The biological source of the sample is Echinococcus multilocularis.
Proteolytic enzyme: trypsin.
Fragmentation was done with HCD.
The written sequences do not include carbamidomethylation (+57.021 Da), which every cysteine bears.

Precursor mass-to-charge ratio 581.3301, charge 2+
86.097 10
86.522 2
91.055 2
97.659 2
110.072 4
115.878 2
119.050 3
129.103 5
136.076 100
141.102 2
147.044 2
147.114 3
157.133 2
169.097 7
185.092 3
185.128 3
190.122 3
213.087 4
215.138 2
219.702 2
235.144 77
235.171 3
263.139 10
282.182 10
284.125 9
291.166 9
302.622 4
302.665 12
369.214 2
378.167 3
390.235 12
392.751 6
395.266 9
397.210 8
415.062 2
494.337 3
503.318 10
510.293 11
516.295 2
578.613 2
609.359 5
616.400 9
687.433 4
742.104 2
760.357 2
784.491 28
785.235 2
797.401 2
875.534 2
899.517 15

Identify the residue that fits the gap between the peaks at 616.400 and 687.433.
gap=71.033; residue=alanine (A); residue mass=71.037

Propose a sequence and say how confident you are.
{"YVDPALLVGSK": "secure, 99%"}

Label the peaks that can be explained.
147.114 (y1) | 291.166 (y3) | 390.235 (y4) | 503.318 (y5) | 616.400 (y6) | 687.433 (y7) | 784.491 (y8) | 392.751 (y8 2+) | 899.517 (y9) | 263.139 (b2) | 378.167 (b3) | 129.103 (y1-H2O) | 235.144 (a2) | 141.102 (int PA-CO) | 157.133 (int AL-CO) | 169.097 (int PA) | 185.092 (int DP-CO) | 185.128 (int AL) | 213.087 (int DP) | 282.182 (int PAL) | 284.125 (int DPA) | 395.266 (int PALL) | 397.210 (int DPAL) | 86.097 (imm. L/I) | 136.076 (imm. Y)

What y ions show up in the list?
y1, y3, y4, y5, y6, y7, y8 and y9.